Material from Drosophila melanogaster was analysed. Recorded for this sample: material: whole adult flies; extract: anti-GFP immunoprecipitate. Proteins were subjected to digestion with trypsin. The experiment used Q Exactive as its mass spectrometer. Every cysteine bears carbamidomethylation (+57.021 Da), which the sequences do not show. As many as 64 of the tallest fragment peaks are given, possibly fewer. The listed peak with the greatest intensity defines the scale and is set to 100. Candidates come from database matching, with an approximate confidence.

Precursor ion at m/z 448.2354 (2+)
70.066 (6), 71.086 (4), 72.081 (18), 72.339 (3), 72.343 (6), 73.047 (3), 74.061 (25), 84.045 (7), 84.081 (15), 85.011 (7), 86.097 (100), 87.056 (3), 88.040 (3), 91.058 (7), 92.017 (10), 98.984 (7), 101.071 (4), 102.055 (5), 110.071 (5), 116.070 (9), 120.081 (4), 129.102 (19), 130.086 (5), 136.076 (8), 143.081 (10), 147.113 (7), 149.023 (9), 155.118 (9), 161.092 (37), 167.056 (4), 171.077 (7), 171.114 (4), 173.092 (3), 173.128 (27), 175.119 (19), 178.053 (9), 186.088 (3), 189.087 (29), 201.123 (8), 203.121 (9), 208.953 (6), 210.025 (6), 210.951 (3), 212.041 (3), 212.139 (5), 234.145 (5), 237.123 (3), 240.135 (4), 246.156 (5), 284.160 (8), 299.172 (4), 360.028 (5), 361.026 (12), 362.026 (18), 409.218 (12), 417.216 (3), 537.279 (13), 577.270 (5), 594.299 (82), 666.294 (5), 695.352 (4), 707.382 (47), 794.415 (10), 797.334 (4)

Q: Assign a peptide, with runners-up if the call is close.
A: TSLGQYAR
Match confidence: 99%

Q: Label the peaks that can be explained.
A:
175.119 y1
246.156 y2
409.218 y3
537.279 y4
594.299 y5
707.382 y6
794.415 y7
189.087 b2
577.270 y5-NH3
171.077 b2-H2O
284.160 b3-H2O
74.061 a1
161.092 a2
171.114 int(LG)
173.128 int(SL-CO)
186.088 int(GQ)
201.123 int(SL)
299.172 int(LGQ)
84.045 imm Q-NH3
86.097 imm L/I
101.071 imm Q
136.076 imm Y

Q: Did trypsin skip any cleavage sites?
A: Missed cleavages: none.